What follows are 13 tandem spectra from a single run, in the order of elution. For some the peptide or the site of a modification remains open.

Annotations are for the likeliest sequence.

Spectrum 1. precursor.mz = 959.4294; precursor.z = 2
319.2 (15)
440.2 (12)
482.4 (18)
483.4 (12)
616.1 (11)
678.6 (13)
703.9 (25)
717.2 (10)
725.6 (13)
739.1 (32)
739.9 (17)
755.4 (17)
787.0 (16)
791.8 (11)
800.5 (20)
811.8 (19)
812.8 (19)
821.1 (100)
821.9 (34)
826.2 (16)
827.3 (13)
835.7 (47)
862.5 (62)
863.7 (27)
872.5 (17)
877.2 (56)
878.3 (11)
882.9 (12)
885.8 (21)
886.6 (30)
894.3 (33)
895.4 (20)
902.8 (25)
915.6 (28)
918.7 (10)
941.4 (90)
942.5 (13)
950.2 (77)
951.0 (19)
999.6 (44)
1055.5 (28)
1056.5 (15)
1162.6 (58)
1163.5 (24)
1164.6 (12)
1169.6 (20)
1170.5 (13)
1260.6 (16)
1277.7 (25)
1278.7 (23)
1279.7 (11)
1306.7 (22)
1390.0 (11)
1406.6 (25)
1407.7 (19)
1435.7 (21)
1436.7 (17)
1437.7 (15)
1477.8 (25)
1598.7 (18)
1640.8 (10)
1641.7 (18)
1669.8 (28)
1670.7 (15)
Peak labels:
y3: 319.2
b3: 440.2
y4: 482.4
y11^2+: 703.9
b6: 755.4
y13^2+: 821.1
b13^2+: 835.7
y7: 862.5
parent-18^2+: 950.2
y8: 999.6
b8: 1055.5
b8 isotope: 1056.5
y9: 1162.6
y9 isotope: 1163.5
b9: 1169.6
b9 isotope: 1170.5
y10: 1277.7
y10 isotope: 1278.7
b10: 1306.7
y11: 1406.6
y11 isotope: 1407.7
b11: 1435.7
b11 isotope: 1436.7
y12: 1477.8
b12: 1598.7
y13: 1640.8
b13: 1669.8
b13 isotope: 1670.7
Leading candidate: IYYAEDYHNHEYATK with an M+1 precursor [99%]
Modified residues: none
Bonds covered: 12 of 14
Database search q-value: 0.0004
Measured neutral mass: 1916.844 Da (M+1 peak)
Stretches of unproven order: I1-Y2, T14-K15

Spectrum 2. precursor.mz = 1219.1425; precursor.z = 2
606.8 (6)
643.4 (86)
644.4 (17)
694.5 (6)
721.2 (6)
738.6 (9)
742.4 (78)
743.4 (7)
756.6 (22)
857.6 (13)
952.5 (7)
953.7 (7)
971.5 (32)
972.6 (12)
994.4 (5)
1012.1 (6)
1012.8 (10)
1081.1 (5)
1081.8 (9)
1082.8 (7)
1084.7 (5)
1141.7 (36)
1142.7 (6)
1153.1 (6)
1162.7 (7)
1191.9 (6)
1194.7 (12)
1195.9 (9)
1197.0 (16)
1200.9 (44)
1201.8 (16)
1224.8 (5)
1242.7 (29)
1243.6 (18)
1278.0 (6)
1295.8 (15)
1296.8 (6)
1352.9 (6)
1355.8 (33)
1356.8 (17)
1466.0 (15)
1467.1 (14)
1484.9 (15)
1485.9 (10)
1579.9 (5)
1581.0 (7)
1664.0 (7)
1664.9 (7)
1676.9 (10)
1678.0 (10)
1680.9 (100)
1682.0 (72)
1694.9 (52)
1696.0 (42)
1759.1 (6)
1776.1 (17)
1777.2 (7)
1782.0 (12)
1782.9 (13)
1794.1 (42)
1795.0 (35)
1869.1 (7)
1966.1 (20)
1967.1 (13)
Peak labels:
y6: 643.4
y6 isotope: 644.4
b8-18: 738.6
y7: 742.4
y7 isotope: 743.4
b8: 756.6
y8: 857.6
b10: 952.5
y9: 971.5
y9 isotope: 972.6
y20^2+: 1012.1
b11: 1081.8
b11 isotope: 1082.8
y10: 1084.7
y11: 1141.7
y11 isotope: 1142.7
y23-18^2+: 1153.1
b12: 1194.7
b12 isotope: 1195.9
y12: 1242.7
y12 isotope: 1243.6
b13: 1295.8
b13 isotope: 1296.8
b14: 1352.9
y13: 1355.8
y13 isotope: 1356.8
b15: 1466.0
b15 isotope: 1467.1
y14: 1484.9
y14 isotope: 1485.9
b16: 1579.9
y16-17: 1664.0
y16-17 isotope: 1664.9
b17-18: 1676.9
y16: 1680.9
y16 isotope: 1682.0
b17: 1694.9
b17 isotope: 1696.0
b18-18: 1776.1
y17: 1782.0
y17 isotope: 1782.9
b18: 1794.1
b18 isotope: 1795.0
y18: 1869.1
y19: 1966.1
y19 isotope: 1967.1
Leading candidate: IKTAGPSTPVEITGINDVPQAGDR with an M+1 precursor [99%]
Modified residues: none
Bonds covered: 14 of 23
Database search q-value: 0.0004
Measured neutral mass: 2436.270 Da (M+1 peak)
Stretches of unproven order: I1-A4, P9-V10, P19-R24

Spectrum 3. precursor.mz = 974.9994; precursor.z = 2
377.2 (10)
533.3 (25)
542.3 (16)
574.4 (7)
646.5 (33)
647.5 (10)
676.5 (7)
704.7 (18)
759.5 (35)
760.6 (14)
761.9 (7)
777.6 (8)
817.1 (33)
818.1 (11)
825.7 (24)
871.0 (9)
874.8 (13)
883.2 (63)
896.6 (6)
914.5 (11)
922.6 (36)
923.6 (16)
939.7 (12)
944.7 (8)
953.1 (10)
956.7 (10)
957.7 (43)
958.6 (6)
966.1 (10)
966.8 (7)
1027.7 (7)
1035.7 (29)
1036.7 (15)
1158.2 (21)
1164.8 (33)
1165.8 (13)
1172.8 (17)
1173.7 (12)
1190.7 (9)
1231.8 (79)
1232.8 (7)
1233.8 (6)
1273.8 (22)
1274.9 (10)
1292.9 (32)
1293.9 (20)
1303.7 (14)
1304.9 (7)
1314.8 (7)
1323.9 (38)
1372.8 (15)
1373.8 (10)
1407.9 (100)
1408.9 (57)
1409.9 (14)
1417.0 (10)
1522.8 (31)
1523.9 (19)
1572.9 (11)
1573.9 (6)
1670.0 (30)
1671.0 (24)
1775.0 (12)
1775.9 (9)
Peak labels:
y3: 377.2
y5: 533.3
b5: 542.3
y6: 646.5
y6 isotope: 647.5
y12^2+: 704.7
y7: 759.5
y7 isotope: 760.6
y13^2+: 761.9
y14-18^2+: 817.1
y15^2+: 883.2
b8-18: 896.6
b8: 914.5
y8: 922.6
y8 isotope: 923.6
y16^2+: 939.7
parent-18^2+: 966.1
parent-17^2+: 966.8
b9: 1027.7
y9: 1035.7
y9 isotope: 1036.7
y10: 1164.8
y10 isotope: 1165.8
b10: 1190.7
y11: 1292.9
y11 isotope: 1293.9
b11: 1303.7
b11 isotope: 1304.9
y12: 1407.9
y12 isotope: 1408.9
b12: 1417.0
y13: 1522.8
y13 isotope: 1523.9
b14: 1572.9
b14 isotope: 1573.9
b16: 1775.0
b16 isotope: 1775.9
Leading candidate: ALNQN[Deamidated]DKELYILGVSDR [98%]
Modified residues: deamidation on N5
Bonds covered: 13 of 16
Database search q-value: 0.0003
Measured neutral mass: 1947.984 Da
Stretches of unproven order: N3-Q4, G13-V14, S15-D16

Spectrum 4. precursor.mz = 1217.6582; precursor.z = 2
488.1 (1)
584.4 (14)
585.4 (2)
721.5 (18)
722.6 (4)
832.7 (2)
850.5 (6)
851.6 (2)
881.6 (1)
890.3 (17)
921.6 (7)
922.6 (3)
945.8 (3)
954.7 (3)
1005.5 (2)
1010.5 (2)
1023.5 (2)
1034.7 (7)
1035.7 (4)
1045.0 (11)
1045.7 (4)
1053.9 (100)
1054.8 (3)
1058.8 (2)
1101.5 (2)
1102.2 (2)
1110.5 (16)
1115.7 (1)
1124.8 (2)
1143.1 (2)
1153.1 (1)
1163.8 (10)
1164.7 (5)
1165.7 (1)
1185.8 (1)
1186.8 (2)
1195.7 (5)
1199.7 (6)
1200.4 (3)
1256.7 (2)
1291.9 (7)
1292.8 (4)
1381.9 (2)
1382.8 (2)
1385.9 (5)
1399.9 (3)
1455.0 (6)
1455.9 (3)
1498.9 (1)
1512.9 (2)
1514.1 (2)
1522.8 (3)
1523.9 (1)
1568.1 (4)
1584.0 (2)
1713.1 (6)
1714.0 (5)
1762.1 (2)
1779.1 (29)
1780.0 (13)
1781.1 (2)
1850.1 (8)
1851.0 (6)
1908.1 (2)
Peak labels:
y5: 584.4
y5 isotope: 585.4
y6: 721.5
y6 isotope: 722.6
y7: 850.5
y7 isotope: 851.6
y15^2+: 890.3
y8: 921.6
y8 isotope: 922.6
y16-18^2+: 945.8
y16^2+: 954.7
y9: 1034.7
y9 isotope: 1035.7
y18-18^2+: 1045.0
y18^2+: 1053.9
y19^2+: 1110.5
y10: 1163.8
y10 isotope: 1164.7
y11: 1291.9
y11 isotope: 1292.8
b12-18: 1381.9
b12: 1399.9
y12: 1455.0
y12 isotope: 1455.9
b13: 1512.9
b13 isotope: 1514.1
y13: 1568.1
b14: 1584.0
b15: 1713.1
b15 isotope: 1714.0
y15-17: 1762.1
y15: 1779.1
y15 isotope: 1780.0
b16: 1850.1
b16 isotope: 1851.0
y16: 1908.1
Leading candidate: LTIPTEPNLYKELAEHPNVVR with an M+1 precursor [75%] or LTIPTEPNLYKELAEHPN[Deamidated]VVR [20%]
Deamidation and a 13C precursor both add about 1 Da.
Measured neutral mass: 2433.302 Da (M+1 peak)

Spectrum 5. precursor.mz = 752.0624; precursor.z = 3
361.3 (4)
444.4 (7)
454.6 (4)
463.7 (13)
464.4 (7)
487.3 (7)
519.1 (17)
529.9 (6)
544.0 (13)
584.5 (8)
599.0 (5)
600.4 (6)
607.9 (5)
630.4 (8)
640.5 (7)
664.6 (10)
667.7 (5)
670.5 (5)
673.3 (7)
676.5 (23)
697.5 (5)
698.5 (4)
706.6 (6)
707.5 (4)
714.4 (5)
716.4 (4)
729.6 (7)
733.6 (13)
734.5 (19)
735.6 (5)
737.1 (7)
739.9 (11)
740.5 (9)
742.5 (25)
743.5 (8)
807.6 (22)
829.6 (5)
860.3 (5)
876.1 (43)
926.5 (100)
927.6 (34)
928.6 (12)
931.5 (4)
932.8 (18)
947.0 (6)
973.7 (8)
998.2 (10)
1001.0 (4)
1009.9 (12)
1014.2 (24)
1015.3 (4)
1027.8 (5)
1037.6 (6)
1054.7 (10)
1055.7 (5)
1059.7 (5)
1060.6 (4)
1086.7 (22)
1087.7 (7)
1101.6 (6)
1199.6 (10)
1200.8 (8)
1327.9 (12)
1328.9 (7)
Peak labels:
y2: 361.3
b10^2+: 544.0
b11^2+: 600.4
b5: 640.5
b12^2+: 664.6
y17^3+: 676.5
b6: 697.5
y5: 742.5
y5 isotope: 743.5
y14^2+: 807.6
y6: 829.6
y15^2+: 876.1
y7: 926.5
y7 isotope: 927.6
y16^2+: 932.8
b17^2+: 947.0
y17^2+: 1014.2
y8-17: 1037.6
y8: 1054.7
y8 isotope: 1055.7
b10: 1086.7
b10 isotope: 1087.7
b12: 1327.9
b12 isotope: 1328.9
Leading candidate: ILYIHGGFNALQPSPFHWR with an M+1 precursor [99%]
Modified residues: none
Bonds covered: 11 of 18
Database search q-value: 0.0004
Measured neutral mass: 2253.165 Da (M+1 peak)
Stretches of unproven order: G7-A10, P15-H17, W18-R19

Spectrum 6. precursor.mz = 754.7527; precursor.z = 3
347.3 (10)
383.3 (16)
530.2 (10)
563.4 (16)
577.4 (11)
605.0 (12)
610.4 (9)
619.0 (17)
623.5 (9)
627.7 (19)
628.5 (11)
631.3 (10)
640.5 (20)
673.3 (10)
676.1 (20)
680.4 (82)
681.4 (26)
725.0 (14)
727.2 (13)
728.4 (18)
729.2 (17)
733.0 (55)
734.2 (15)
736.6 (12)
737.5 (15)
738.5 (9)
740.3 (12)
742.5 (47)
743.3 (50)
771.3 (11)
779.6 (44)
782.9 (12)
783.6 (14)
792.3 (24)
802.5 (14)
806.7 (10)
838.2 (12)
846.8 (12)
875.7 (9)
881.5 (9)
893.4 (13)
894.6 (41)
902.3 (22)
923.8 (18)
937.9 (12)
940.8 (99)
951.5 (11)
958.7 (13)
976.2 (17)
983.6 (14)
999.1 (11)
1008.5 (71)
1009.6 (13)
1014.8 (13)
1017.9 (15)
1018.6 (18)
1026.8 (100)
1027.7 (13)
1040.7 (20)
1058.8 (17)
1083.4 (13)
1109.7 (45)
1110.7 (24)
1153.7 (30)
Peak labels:
y3: 347.3
b4: 383.3
b11^2+: 577.4
y5: 623.5
y12^2+: 640.5
y6: 680.4
y6 isotope: 681.4
b7-18: 737.5
b7-18 isotope: 738.5
b14^2+: 742.5
y7: 779.6
b15^2+: 792.3
y8: 894.6
b17^2+: 902.3
y17^2+: 940.8
b18^2+: 958.7
y18^2+: 976.2
b9: 983.6
y9 or b19^2+: 1008.5
y19^2+: 1026.8
b10: 1040.7
b20^2+: 1058.8
y20^2+: 1083.4
y10: 1109.7
y10 isotope: 1110.7
b11: 1153.7
Leading candidate: PLTAPFKDLGITNDVGYIVTK [99%]
Modified residues: none
Bonds covered: 14 of 20
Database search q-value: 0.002
Measured neutral mass: 2261.236 Da
Stretches of unproven order: P5-L9, T12-N13, V19-T20

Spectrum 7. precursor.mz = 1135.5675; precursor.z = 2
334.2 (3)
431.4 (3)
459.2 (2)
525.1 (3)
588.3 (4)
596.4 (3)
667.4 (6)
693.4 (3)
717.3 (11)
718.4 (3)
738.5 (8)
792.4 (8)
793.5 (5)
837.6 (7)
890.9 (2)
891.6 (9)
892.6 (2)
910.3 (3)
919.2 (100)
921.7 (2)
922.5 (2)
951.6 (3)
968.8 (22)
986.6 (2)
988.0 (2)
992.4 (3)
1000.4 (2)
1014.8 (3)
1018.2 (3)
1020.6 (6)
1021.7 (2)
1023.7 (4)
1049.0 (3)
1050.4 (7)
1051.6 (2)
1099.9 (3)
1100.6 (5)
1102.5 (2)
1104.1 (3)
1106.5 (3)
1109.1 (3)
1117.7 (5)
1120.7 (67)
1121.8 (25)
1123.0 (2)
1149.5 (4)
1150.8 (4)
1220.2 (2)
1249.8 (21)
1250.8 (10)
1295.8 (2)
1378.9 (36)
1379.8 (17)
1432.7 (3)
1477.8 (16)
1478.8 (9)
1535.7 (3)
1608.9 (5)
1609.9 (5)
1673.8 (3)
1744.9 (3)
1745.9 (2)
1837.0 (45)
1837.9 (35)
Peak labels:
b3: 334.2
y6: 596.4
y7: 667.4
y8: 738.5
b7: 792.4
b7 isotope: 793.5
y9: 837.6
b8: 891.6
b8 isotope: 892.6
y18^2+: 919.2
y19^2+: 968.8
y20^2+: 1018.2
b9: 1020.6
b9 isotope: 1021.7
y11: 1023.7
y21^2+: 1099.9
y12: 1120.7
y12 isotope: 1121.8
b10: 1149.5
y13: 1249.8
y13 isotope: 1250.8
y14: 1378.9
y14 isotope: 1379.8
b13: 1432.7
y15: 1477.8
y15 isotope: 1478.8
y16: 1608.9
y16 isotope: 1609.9
b16: 1673.8
b17: 1744.9
b17 isotope: 1745.9
y18: 1837.0
y18 isotope: 1837.9
Leading candidate: AYVVPMMVEEPSVVAAASYGAK with an M+1 precursor [99%]
Modified residues: none
Bonds covered: 15 of 21
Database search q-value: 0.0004
Measured neutral mass: 2269.120 Da (M+1 peak)
Stretches of unproven order: P5-M6, S12-V13, S18-K22

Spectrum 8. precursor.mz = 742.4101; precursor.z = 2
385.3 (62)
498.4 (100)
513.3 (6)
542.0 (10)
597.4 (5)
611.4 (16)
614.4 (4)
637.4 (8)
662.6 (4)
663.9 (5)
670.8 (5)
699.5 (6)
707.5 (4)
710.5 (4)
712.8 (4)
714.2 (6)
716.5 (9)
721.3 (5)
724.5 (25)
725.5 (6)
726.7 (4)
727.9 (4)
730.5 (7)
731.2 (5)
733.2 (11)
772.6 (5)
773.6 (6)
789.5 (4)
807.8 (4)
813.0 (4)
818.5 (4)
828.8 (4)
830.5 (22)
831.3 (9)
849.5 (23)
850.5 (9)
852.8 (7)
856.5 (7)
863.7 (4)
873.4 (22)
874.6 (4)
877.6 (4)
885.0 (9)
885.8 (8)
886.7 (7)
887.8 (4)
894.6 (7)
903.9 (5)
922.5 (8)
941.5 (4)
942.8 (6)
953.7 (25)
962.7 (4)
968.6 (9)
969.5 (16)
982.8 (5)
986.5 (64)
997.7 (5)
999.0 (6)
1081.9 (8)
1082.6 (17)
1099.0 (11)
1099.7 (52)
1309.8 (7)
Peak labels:
y3: 385.3
y4: 498.4
b5-18: 513.3
y5: 611.4
b6-18: 614.4
y6-17: 707.5
y6: 724.5
y6 isotope: 725.5
b8: 873.4
b8 isotope: 874.6
y8: 953.7
b9-18: 968.6
b9-17: 969.5
b9: 986.5
b10-17: 1082.6
b10: 1099.7
b12: 1309.8
Leading candidate: [Carbamidomethyl]-GDDSVTQLILPIR [40%] or GD[Carbamidomethyl]DSVTQLILPIR [10%] or GDD[Carbamidomethyl]SVTQLILPIR [10%]
Same sequence; the site is what is uncertain.
Measured neutral mass: 1482.806 Da

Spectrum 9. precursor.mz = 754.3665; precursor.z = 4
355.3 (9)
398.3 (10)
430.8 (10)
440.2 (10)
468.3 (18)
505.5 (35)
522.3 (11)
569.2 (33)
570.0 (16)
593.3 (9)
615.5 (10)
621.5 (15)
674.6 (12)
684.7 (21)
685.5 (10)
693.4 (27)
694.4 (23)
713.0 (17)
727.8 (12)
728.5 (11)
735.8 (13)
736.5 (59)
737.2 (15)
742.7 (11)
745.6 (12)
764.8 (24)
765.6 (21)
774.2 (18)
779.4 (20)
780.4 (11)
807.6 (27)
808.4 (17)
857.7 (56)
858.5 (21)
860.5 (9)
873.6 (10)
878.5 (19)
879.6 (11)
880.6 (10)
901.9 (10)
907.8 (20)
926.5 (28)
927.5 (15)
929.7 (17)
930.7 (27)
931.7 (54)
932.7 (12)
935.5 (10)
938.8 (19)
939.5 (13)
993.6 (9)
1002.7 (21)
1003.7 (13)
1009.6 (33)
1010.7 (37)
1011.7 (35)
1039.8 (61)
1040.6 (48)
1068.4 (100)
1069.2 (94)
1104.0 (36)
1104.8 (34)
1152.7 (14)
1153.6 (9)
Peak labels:
y9^2+: 505.5
b4: 522.3
b5: 593.3
y12^2+: 684.7
y19^3+: 736.5
y13^2+: 764.8
b7: 807.6
b7 isotope: 808.4
y14^2+: 857.7
b8-18: 860.5
b8: 878.5
b8 isotope: 879.6
b9: 935.5
b16^2+: 938.8
y9: 1009.6
y17^2+: 1039.8
y18^2+: 1068.4
y19^2+: 1104.0
b11: 1152.7
b11 isotope: 1153.6
Leading candidate: TKEYATLAGGC[Carbamidomethyl]FWC[Carbamidomethyl]MVKPFTSYPGIK with an M+2 precursor [99%]
Modified residues: carbamidomethylation on C11 and carbamidomethylation on C14
Bonds covered: 11 of 25
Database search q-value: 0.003
Measured neutral mass: 3013.437 Da (M+2 peak)
Stretches of unproven order: T1-Y4, T6-L7, G10-C11, M15-V16, P18-K26

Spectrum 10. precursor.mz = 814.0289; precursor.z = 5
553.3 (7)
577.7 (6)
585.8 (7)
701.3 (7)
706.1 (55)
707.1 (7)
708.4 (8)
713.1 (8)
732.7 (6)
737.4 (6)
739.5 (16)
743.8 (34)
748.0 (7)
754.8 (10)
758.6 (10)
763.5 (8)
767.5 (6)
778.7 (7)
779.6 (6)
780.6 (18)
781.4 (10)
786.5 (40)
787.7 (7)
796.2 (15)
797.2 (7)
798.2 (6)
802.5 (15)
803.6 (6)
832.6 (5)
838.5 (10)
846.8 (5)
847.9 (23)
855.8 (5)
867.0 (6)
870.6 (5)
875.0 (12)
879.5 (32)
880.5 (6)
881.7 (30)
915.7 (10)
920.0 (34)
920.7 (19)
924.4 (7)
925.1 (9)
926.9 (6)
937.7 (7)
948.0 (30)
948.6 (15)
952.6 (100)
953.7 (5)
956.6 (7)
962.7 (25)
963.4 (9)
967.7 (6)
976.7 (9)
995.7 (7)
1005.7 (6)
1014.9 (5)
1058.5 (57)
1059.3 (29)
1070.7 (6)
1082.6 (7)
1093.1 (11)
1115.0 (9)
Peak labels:
b4: 553.3
y19^3+: 706.1
b11^2+: 713.1
y7 or b5: 739.5
y20^3+: 743.8
b12^2+: 763.5
y21^3+: 786.5
y8: 838.5
y23^3+: 847.9
y9: 937.7
y19^2+: 1058.5
b8: 1082.6
y20^2+: 1115.0
Leading candidate: FIEYWTNKVNETLAQIPEEEHKDTVLVVSAHSLPK with an M+1 precursor [65%] or FIEYWTNKVN[Deamidated]ETLAQIPEEEHKDTVLVVSAHSLPK [10%] or FIEYWTN[Deamidated]KVNETLAQIPEEEHKDTVLVVSAHSLPK [5%]
Deamidation and a 13C precursor both add about 1 Da.
Measured neutral mass: 4065.108 Da (M+1 peak)

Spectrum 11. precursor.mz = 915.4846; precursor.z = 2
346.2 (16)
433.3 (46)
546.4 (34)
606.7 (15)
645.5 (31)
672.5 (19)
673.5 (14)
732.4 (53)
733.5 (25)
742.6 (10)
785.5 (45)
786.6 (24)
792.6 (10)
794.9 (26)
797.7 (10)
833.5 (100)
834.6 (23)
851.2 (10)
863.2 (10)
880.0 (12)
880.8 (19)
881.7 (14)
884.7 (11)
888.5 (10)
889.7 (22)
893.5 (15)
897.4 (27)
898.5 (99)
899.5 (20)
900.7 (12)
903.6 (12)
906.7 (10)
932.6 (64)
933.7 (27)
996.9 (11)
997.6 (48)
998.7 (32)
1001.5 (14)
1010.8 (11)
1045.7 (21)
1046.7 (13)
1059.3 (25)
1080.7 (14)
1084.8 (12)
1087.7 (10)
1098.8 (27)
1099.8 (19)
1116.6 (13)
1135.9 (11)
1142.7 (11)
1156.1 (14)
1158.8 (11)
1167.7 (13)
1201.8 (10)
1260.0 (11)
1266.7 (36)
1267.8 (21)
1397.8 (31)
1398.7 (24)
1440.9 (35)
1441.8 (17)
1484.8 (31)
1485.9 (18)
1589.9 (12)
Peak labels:
y3: 346.2
y4: 433.3
y5: 546.4
y6: 645.5
b6: 672.5
y7: 732.4
y7 isotope: 733.5
b7: 785.5
b7 isotope: 786.6
y8: 833.5
y8 isotope: 834.6
b8: 898.5
b8 isotope: 899.5
parent-18^2+: 906.7
y9: 932.6
y9 isotope: 933.7
b9: 997.6
b9 isotope: 998.7
y10: 1045.7
y10 isotope: 1046.7
b10-18: 1080.7
y11: 1158.8
b11-18: 1167.7
b12-18: 1266.7
b12-18 isotope: 1267.8
b13: 1397.8
b13 isotope: 1398.7
b14: 1484.8
b14 isotope: 1485.9
Leading candidate: [Carbamidomethyl]-AIADEDLLVTSVLSGNR [65%]
Measured neutral mass: 1828.955 Da

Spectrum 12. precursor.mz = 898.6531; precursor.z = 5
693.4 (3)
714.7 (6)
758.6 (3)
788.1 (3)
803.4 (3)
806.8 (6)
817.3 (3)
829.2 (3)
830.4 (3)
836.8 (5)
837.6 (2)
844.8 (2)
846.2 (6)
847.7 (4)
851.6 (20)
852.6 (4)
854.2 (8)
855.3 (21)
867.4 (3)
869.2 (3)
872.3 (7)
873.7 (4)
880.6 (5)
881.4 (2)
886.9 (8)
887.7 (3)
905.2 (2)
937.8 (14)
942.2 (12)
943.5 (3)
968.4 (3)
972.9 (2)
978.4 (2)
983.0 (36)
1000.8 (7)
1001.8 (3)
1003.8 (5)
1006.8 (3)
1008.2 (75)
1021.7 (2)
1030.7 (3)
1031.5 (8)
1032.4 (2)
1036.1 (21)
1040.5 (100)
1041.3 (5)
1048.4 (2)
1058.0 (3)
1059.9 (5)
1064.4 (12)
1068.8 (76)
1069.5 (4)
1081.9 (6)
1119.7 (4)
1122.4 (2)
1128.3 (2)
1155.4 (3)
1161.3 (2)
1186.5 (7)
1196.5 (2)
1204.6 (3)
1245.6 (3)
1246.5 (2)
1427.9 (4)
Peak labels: -
Leading candidate: no peptide assigned
Measured neutral mass: 4488.229 Da

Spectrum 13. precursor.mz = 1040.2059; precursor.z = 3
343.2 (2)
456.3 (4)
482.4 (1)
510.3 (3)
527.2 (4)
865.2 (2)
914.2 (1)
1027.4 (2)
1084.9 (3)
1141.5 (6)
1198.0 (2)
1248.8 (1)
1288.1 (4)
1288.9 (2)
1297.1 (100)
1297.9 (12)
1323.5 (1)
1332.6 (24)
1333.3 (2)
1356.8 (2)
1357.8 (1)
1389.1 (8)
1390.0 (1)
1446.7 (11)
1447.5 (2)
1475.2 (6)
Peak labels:
b3: 343.2
b4: 456.3
y4: 510.3
b5: 527.2
y19^2+: 1084.9
y20^2+: 1141.5
y21^2+: 1198.0
y23^2+: 1297.1
y24^2+: 1332.6
y12: 1356.8
y12 isotope: 1357.8
y25^2+: 1389.1
y26^2+: 1446.7
y27^2+: 1475.2
Leading candidate: [Carbamidomethyl]-LGDLAPTLLDLLNVEQPEDMTGESLIKH [35%]
Measured neutral mass: 3117.596 Da

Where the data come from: Organism: Staphylococcus aureus subsp. aureus str. Newman. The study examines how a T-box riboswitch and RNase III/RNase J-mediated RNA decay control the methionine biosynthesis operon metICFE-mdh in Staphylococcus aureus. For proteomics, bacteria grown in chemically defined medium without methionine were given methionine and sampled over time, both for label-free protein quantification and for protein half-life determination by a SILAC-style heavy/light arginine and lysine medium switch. Conditions of this sample: strain: Newman; material: cells; medium: chemically defined medium without methionine; treatment: methionine addition after methionine deprivation; dose: 10 mM methionine; time: 240 min after methionine addition; method: Orbitrap Elite, label-free. Enzyme: trypsin. Fragmentation: CID. Fragment tolerance: 0.5 m/z.